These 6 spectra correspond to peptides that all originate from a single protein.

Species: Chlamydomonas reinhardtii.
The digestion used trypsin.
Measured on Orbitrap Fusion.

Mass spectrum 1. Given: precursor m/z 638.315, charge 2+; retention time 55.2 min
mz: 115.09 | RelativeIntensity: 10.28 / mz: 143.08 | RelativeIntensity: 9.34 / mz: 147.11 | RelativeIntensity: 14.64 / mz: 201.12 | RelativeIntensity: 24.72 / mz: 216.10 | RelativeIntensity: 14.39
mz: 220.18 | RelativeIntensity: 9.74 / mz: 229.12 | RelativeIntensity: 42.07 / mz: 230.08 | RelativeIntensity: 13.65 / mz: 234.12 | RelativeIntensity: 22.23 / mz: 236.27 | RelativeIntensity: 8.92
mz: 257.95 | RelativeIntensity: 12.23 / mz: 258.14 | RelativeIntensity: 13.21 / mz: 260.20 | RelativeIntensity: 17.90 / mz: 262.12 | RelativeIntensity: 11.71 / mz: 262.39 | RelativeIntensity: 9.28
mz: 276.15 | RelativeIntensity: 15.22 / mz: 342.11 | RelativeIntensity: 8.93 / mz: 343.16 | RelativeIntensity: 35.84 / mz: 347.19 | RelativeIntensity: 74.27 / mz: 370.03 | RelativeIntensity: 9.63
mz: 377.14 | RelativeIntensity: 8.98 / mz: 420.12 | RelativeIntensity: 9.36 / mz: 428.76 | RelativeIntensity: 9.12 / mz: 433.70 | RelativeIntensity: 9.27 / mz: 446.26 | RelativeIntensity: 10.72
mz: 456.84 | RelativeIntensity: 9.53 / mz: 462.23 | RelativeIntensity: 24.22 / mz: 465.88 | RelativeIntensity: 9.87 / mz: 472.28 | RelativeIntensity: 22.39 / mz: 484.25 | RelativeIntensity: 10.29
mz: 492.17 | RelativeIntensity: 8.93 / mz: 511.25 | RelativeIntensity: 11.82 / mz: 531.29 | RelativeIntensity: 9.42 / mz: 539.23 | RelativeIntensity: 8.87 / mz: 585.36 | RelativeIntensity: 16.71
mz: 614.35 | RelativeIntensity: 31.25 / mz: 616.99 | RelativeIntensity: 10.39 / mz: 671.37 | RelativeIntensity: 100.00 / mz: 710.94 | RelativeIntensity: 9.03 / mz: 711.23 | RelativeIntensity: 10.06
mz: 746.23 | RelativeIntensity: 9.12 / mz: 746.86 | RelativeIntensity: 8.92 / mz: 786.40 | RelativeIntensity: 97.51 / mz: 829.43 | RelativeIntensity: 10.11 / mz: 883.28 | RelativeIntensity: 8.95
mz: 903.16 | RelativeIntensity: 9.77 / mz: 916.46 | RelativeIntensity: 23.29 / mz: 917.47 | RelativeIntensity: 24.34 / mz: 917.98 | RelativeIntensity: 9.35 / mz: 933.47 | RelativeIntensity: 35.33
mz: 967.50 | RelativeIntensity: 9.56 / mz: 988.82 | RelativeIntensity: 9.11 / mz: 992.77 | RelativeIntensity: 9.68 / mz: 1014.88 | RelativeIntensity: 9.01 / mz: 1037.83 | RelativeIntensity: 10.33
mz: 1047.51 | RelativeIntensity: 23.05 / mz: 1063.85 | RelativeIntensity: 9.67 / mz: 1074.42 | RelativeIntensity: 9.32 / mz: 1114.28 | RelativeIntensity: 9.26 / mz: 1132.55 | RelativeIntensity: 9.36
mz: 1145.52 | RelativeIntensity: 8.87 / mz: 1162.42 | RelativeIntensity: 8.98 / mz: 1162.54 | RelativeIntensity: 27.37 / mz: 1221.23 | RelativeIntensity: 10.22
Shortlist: {"LDNFDGPAVAEK": "99%"}
Fragment ions: 671.37 is y(7), 786.40 is y(8), 347.19 is y(3), 229.12 is b(2), 343.16 is b(3), 933.47 is y(9), 614.35 is y(6), 1162.54 is y(11), 201.12 is a(2), 1047.51 is y(10), 234.12 is internal NF-CO, 276.15 is y(2), 147.11 is y(1), 230.08 is internal DN, 258.14 is y(2)-H2O, 262.12 is internal NF, 446.26 is y(4), 377.14 is internal DNF, 492.17 is internal DNFD, 1145.52 is y(11)-NH3

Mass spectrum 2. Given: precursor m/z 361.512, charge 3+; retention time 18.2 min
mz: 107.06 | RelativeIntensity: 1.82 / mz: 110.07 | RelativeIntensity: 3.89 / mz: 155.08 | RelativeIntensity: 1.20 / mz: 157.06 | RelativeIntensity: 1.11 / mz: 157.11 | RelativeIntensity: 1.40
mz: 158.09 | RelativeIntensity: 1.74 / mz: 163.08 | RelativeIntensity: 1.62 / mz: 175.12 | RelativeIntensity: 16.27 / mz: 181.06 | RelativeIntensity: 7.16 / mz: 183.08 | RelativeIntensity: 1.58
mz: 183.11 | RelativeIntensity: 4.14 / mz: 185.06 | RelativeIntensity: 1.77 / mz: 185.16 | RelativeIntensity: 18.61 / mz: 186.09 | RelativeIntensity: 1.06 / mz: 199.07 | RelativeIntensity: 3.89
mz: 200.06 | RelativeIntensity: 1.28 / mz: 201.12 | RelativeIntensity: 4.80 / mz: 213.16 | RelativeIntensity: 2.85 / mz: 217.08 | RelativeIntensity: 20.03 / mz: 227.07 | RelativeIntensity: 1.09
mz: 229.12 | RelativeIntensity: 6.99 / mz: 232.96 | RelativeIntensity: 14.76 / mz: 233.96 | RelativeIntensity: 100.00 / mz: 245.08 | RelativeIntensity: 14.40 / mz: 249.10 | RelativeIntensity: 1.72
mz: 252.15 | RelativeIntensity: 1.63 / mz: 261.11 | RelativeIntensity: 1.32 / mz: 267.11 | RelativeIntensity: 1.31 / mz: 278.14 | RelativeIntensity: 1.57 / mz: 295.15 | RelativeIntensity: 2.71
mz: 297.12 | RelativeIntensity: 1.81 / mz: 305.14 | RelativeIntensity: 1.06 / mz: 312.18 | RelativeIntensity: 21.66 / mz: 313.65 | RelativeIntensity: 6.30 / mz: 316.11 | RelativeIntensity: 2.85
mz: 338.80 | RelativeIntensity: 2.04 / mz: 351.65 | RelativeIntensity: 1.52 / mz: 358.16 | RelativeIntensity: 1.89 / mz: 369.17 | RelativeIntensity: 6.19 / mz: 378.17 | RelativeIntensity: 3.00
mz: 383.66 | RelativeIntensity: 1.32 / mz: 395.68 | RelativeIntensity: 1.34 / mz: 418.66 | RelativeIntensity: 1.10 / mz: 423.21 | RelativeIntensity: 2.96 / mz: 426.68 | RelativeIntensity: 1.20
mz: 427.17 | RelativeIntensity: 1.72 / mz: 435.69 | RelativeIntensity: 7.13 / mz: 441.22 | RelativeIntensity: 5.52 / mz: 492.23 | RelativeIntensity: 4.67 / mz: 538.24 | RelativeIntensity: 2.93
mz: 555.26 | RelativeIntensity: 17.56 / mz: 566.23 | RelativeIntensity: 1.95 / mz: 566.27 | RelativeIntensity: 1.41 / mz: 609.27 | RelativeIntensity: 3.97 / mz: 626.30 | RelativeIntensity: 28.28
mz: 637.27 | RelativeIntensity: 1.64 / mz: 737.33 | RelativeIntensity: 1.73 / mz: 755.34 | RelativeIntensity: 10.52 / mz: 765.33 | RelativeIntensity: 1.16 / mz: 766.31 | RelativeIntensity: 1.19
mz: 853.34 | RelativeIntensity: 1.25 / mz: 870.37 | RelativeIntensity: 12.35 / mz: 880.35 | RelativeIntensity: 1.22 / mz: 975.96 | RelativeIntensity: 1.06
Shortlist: {"VLDEANEHR": "99%"}
Fragment ions: 626.30 is y(5), 312.18 is y(2), 217.08 is internal DE-CO, 185.16 is a(2), 555.26 is y(4), 175.12 is y(1), 245.08 is internal DE, 870.37 is y(7), 755.34 is y(6), 435.69 is y(7)^2, 229.12 is internal LD, 313.65 is y(5)^2, 369.17 is y(6)-H2O^2, 441.22 is y(3), 201.12 is internal LD-CO, 492.23 is y(8)^2, 609.27 is y(5)-NH3, 110.07 is imm. H, 378.17 is y(6)^2, 423.21 is y(3)-H2O, 538.24 is y(4)-NH3, 316.11 is internal DEA, 213.16 is b(2), 295.15 is y(2)-NH3, 358.16 is internal LDE, 158.09 is y(1)-NH3, 737.33 is y(6)-H2O, 249.10 is internal EH-H2O, 427.17 is y(7)-NH3^2, 278.14 is y(4)^2, 157.11 is y(1)-H2O, 267.11 is internal EH, 853.34 is y(7)-NH3, 426.68 is y(7)-H2O^2, 227.07 is internal DE-H2O, 186.09 is internal AN, 305.14 is y(5)-NH3^2

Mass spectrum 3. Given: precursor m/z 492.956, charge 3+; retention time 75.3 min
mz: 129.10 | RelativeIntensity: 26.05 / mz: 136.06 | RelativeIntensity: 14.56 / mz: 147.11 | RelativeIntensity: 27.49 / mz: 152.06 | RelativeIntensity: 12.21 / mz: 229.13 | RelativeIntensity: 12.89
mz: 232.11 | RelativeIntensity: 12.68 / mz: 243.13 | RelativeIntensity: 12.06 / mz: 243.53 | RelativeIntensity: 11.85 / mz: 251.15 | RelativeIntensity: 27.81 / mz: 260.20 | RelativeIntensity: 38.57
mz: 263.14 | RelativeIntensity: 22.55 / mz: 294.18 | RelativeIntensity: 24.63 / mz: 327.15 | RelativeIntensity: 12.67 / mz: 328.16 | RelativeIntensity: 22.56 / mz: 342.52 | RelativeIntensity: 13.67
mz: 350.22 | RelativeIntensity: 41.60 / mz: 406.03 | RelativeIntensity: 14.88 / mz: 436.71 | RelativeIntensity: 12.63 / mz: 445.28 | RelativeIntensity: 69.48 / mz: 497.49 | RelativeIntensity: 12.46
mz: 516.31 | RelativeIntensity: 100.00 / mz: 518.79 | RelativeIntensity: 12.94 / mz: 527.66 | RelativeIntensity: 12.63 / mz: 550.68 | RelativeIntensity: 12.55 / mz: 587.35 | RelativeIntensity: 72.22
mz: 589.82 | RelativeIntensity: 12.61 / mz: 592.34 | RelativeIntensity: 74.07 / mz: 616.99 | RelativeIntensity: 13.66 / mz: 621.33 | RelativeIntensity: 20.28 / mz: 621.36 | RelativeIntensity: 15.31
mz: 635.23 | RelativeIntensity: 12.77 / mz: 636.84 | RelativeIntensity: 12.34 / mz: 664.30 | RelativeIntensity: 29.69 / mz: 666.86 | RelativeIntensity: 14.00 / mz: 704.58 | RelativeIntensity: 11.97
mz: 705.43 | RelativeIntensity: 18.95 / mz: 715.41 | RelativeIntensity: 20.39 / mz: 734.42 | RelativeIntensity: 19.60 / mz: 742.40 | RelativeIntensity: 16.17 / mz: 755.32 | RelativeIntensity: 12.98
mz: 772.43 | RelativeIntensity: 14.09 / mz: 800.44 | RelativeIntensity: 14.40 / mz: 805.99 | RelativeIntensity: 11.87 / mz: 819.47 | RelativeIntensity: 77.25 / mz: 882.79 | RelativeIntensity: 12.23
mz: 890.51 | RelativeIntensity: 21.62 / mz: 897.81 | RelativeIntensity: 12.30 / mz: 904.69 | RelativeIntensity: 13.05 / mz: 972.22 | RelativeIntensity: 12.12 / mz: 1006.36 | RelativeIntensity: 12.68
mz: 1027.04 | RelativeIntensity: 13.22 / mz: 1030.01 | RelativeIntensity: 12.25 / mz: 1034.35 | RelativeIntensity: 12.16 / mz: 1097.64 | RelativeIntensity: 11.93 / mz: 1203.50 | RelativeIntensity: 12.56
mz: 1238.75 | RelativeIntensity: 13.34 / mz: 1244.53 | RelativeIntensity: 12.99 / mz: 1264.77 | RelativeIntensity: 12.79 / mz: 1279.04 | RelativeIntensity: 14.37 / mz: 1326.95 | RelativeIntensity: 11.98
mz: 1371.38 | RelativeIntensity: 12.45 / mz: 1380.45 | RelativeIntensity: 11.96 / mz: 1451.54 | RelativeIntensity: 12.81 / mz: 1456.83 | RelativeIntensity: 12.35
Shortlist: {"LHVIELGGAAAGGAIK": "99%"}
Fragment ions: 516.31 is y(6), 819.47 is b(8), 592.34 is b(5), 587.35 is y(7), 445.28 is y(5), 350.22 is b(3), 260.20 is y(2), 251.15 is b(2), 147.11 is y(1), 129.10 is y(1)-H2O, 294.18 is y(7)^2, 890.51 is b(9), 715.41 is y(9), 705.43 is b(6), 772.43 is y(10), 243.13 is internal IE

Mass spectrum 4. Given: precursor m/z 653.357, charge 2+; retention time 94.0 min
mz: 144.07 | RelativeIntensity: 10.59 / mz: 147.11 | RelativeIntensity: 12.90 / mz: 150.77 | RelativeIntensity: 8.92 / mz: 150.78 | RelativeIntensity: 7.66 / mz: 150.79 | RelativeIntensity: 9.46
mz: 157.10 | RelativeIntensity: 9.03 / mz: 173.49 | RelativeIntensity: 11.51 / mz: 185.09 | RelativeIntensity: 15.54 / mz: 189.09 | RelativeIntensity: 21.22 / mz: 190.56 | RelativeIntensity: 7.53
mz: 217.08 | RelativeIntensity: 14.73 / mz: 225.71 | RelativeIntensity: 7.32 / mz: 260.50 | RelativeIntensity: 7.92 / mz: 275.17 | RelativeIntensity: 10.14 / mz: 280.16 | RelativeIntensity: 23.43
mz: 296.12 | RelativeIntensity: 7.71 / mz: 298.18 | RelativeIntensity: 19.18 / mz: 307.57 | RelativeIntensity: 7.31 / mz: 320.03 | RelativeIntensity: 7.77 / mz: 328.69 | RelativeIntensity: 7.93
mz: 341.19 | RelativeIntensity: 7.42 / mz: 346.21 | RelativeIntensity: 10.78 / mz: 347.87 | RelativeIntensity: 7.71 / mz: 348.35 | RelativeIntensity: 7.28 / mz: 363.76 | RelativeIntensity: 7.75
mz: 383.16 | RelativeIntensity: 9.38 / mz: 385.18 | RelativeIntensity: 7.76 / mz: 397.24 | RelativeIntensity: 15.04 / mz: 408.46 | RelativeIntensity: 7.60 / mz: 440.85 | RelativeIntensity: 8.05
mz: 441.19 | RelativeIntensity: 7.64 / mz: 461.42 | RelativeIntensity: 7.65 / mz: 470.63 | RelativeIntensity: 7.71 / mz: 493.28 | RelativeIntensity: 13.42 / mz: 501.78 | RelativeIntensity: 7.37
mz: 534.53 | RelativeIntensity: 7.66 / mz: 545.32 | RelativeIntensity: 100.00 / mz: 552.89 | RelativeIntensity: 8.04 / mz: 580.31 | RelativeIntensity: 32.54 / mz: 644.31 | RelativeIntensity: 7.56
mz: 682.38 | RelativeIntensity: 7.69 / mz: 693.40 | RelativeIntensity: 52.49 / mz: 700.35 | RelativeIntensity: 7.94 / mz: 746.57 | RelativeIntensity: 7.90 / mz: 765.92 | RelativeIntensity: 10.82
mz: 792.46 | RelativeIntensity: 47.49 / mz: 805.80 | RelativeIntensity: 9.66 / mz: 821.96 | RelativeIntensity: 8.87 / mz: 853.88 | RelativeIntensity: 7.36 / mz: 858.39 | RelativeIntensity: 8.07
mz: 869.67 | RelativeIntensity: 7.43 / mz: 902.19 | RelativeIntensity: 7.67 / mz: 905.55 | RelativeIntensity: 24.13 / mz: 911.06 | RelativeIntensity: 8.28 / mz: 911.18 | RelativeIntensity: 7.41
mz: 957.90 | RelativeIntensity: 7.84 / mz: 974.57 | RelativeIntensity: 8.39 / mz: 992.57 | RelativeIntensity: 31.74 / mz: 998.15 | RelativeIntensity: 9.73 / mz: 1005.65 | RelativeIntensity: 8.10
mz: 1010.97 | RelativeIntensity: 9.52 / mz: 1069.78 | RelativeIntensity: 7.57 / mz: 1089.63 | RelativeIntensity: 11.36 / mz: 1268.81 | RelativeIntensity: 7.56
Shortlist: {"DTPSLVISFAQK": "99%"}
Fragment ions: 545.32 is y(10)^2, 693.40 is y(6), 792.46 is y(7), 580.31 is y(5), 992.57 is y(9), 905.55 is y(8), 280.16 is internal PSL-H2O, 189.09 is a(2), 298.18 is internal PSL, 185.09 is internal PS, 397.24 is internal PSLV, 217.08 is b(2), 493.28 is y(4), 147.11 is y(1), 1089.63 is y(10), 346.21 is y(3), 275.17 is y(2), 383.16 is b(4)-H2O, 157.10 is internal PS-CO, 974.57 is y(9)-H2O, 296.12 is b(3)-H2O

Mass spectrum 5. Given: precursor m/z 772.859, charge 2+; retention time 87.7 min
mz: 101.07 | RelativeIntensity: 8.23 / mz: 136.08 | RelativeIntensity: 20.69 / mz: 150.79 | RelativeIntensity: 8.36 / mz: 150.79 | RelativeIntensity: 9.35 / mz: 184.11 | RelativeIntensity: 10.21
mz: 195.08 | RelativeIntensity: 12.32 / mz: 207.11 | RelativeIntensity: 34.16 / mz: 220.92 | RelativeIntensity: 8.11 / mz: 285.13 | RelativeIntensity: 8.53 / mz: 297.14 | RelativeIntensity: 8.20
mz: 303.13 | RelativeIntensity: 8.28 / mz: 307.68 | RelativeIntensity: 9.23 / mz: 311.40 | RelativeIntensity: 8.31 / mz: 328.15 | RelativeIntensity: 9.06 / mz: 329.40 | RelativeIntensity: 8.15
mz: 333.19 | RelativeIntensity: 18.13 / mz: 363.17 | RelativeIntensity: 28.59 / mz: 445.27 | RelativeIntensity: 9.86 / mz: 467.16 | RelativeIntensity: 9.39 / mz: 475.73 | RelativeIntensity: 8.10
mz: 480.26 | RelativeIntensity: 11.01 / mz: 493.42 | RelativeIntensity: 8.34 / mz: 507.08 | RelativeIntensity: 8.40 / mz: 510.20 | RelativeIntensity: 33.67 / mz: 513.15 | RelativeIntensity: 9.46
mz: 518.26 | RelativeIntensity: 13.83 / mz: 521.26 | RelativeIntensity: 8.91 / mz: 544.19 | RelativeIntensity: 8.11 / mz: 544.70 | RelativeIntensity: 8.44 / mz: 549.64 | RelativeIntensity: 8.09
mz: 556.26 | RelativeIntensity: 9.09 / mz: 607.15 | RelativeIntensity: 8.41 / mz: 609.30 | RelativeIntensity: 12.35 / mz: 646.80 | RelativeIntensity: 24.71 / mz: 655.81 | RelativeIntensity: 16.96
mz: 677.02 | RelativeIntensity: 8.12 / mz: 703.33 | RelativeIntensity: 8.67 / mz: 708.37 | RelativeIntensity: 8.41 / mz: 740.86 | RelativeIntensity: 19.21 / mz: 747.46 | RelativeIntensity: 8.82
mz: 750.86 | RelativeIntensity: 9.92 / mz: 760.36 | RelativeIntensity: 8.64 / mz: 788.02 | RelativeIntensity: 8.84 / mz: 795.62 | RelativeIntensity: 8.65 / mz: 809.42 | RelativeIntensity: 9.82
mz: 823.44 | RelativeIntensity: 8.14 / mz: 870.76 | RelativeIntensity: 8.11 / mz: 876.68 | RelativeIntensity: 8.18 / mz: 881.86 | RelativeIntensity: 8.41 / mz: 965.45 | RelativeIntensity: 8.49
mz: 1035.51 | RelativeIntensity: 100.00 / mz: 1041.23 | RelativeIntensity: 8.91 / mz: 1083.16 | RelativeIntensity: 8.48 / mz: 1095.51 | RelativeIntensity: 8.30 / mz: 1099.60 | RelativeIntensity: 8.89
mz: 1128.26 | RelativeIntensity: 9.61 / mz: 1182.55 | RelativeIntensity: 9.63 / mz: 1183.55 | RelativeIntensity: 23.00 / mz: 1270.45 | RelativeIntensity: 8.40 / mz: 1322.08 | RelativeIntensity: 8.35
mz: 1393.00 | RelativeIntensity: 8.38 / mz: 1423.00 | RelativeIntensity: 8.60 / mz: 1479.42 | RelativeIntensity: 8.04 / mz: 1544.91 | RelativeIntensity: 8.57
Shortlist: {"AYQM[+15.9949]PETVEFWK": "99%"}
Fragment ions: 1035.51 is y(8), 207.11 is a(2), 510.20 is b(4), 363.17 is b(3), 646.80 is y(10)-H2O^2, 136.08 is imm. Y, 740.86 is prec-CH4SO^2, 333.19 is y(2), 655.81 is y(10)^2, 518.26 is y(8)^2, 609.30 is y(4), 480.26 is y(3), 809.42 is y(6), 1182.55 is y(9), 556.26 is internal PETVE, 328.15 is internal PET, 703.33 is internal PETVEF, 708.37 is y(5), 101.07 is imm. Q

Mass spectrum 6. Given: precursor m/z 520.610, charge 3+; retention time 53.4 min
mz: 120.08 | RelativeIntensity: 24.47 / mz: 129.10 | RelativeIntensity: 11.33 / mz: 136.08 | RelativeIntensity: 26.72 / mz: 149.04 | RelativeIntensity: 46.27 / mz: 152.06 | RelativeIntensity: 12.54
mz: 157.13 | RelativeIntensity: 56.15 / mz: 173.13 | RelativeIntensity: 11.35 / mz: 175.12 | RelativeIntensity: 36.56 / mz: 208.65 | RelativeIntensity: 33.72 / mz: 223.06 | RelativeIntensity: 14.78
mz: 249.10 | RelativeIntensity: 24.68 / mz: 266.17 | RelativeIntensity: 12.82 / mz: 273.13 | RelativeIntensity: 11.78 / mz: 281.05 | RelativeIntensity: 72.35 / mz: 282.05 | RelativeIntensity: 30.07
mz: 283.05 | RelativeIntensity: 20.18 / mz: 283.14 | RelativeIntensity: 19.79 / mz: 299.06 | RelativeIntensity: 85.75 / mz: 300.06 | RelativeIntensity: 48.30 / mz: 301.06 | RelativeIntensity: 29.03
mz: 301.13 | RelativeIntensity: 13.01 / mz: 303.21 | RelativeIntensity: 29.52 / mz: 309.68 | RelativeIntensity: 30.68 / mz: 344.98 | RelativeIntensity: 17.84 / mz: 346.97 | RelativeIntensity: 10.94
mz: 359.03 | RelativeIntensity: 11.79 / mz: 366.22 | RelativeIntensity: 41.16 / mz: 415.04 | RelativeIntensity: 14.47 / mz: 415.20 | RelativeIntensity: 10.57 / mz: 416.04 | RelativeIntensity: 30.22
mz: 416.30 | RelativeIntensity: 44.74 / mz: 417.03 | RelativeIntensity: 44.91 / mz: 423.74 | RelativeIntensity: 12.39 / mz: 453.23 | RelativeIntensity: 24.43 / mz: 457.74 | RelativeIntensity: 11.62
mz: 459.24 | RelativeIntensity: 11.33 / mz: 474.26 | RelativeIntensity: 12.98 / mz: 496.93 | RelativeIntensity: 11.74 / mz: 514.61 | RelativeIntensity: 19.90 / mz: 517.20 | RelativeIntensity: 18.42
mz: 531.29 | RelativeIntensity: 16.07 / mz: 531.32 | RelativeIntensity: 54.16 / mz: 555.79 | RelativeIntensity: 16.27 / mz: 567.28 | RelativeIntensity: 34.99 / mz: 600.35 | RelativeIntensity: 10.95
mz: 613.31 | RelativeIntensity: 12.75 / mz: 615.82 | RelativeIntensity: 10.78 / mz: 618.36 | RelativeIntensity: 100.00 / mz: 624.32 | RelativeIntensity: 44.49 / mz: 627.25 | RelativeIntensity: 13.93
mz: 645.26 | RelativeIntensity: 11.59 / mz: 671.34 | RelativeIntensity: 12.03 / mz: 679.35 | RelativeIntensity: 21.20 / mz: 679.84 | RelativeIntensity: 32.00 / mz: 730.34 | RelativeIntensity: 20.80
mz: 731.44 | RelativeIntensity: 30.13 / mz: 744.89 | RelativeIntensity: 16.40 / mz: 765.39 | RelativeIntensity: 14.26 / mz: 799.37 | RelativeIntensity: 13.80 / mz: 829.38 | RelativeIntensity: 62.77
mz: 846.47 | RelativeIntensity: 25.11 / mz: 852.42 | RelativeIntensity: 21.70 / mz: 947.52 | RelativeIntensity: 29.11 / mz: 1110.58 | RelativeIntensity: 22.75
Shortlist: {"ALQHYTDLSDIKR": "99%"}
Fragment ions: 618.36 is y(5), 829.38 is b(7), 157.13 is a(2), 531.32 is y(4), 416.30 is y(3), 624.32 is y(10)^2, 366.22 is y(6)^2, 175.12 is y(1), 208.65 is y(3)^2, 679.84 is y(11)-NH3^2, 309.68 is y(5)^2, 731.44 is y(6), 303.21 is y(2), 947.52 is y(8), 136.08 is imm. Y, 846.47 is y(7), 1110.58 is y(9), 679.35 is y(11)-H2O^2, 514.61 is prec-H2O^3, 517.20 is internal HYTD, 744.89 is y(12)^2, 555.79 is y(9)^2, 301.13 is internal HY, 474.26 is y(8)^2, 266.17 is y(4)^2, 613.31 is b(5), 423.74 is y(7)^2, 273.13 is internal HY-CO, 496.93 is y(12)^3, 459.24 is y(11)^3, 600.35 is y(5)-H2O, 415.20 is b(7)^2

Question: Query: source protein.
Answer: Clathrin heavy chain (CHLRE_02g101400v5, A0A2K3E2B8).